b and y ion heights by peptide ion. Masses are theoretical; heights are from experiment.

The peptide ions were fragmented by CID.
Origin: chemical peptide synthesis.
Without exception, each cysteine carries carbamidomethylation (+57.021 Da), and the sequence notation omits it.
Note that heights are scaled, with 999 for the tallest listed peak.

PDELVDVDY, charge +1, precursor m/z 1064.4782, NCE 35
342.130 60 b3
396.177 30 y3
455.214 220 b4
554.282 320 b5
610.272 40 y5
669.309 659 b6
723.356 40 y6
768.377 609 b7
852.399 10 y7
883.404 999 b8

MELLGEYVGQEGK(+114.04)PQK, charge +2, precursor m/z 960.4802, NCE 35
372.224 500 y3
374.174 130 b3
487.258 40 b4
542.791 10 y9^2
544.280 30 b5
614.362 140 y4
624.323 20 y10^2
671.383 260 y5
673.323 100 b6
688.844 20 y11^2
717.355 90 y12^2
773.897 140 y13^2
774.872 70 b13^2
800.426 230 y6
823.398 40 b14^2
830.439 130 y14^2
836.386 150 b7
887.427 30 b15^2
894.960 20 y15^2
928.485 110 y7
935.454 250 b8
985.506 999 y8
992.476 40 b9
1084.575 390 y9
1120.534 70 b10
1247.638 370 y10
1249.577 150 b11
1306.598 40 b12
1376.680 80 y11
1433.702 330 y12
1546.786 30 y13
1548.736 500 b13
1773.848 20 b15

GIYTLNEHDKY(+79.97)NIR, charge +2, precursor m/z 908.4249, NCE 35
288.203 40 y2
334.176 20 b3
402.246 110 y3
435.224 90 b4
513.232 20 y7^2
522.243 20 b9^2
548.308 60 b5
577.753 30 y8^2
586.291 40 b10^2
634.775 250 y9^2
645.276 180 y4
662.351 50 b6
691.317 200 y10^2
707.806 20 b11^2
741.840 490 y11^2
764.827 90 b12^2
773.371 999 y5
791.393 130 b7
821.369 100 b13^2
823.372 609 y12^2
879.914 549 y13^2
888.398 500 y6
928.452 90 b8
1025.456 579 y7
1043.479 549 b9
1154.499 200 y8
1171.574 190 b10
1268.542 360 y9
1381.626 60 y10
1414.604 30 b11
1482.674 40 y11
1528.647 70 b12
1641.731 160 b13

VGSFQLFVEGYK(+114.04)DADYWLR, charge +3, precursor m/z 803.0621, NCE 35
244.129 62 b3
288.203 87 y2
319.176 12 y4^2
376.690 12 y5^2
391.198 87 b4
412.208 50 y6^2
469.722 25 y7^2
474.282 337 y3
519.256 125 b5
590.791 562 y8^2
632.340 225 b6
637.346 525 y4
672.323 362 y9^2
700.833 675 y10^2
735.375 162 b12^2
752.373 437 y5
765.355 925 y11^2
779.409 437 b7
792.888 100 b13^2
814.889 462 y12^2
823.410 300 y6
828.407 75 b14^2
878.477 375 b8
885.920 112 b15^2
888.423 999 y13^2
938.437 675 y7
944.965 750 y14^2
967.452 100 b16^2
1007.520 187 b9
1008.994 550 y15^2
1060.492 137 b17^2
1064.541 112 b10
1082.529 587 y16^2
1117.034 87 b18^2
1126.045 525 y17^2
1154.555 750 y18^2
1180.575 150 y8
1227.604 125 b11
1343.638 25 y9
1400.659 75 y10
1529.702 25 y11
1628.770 25 y12

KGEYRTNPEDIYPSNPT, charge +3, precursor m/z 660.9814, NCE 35
217.118 50 y2
515.246 60 y5
538.262 10 b9^2
595.775 30 b10^2
634.331 30 b5
652.318 70 b11^2
678.309 10 y6
733.849 320 b12^2
782.376 20 b13^2
825.892 40 b14^2
882.913 999 b15^2

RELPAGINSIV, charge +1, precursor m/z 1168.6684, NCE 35
399.235 159 b3
496.288 32 b4
567.325 206 b5
624.346 174 b6
737.430 333 b7
770.441 396 y8
851.473 507 b8
883.525 444 y9
938.505 856 b9
1012.567 32 y10
1051.589 999 b10

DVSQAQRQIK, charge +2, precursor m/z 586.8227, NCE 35
215.103 80 b2
302.135 20 b3
372.230 30 y6^2
430.193 20 b4
436.259 70 y7^2
479.775 999 y8^2
501.230 80 b5
513.770 10 b9^2
529.309 589 y9^2
544.357 150 y4
629.289 20 b6
672.415 240 y5
743.452 330 y6
871.511 110 y7
958.543 160 y8

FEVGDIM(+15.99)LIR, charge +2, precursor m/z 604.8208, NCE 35
175.119 30 y1
277.118 589 b2
288.203 70 y2
376.187 170 b3
401.287 70 y3
433.208 30 b4
466.765 450 y8^2
531.287 20 y9^2
548.235 210 b5
661.407 190 y5
776.433 120 y6
808.355 40 b7
833.455 759 y7
921.439 60 b8
932.523 999 y8
1034.523 130 b9
1061.566 20 y9